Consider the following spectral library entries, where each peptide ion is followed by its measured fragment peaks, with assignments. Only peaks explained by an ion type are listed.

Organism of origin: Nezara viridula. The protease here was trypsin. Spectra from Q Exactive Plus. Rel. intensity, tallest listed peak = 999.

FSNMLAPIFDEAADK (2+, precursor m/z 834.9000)
120.081 205 immonium F
246.091 77 internal-NM
331.140 76 b3-H2O
333.123 67 internal-SNM
349.150 289 b3
359.175 61 internal-NML
452.197 55 a4
473.240 53 internal-PIFD
480.191 96 b4
533.260 100 y5
648.282 69 y6
664.313 52 b6
795.349 98 y7
1005.488 999 y9
1076.527 627 y10
1189.610 296 y11
1320.660 52 y12
Match confidence: firm, 99%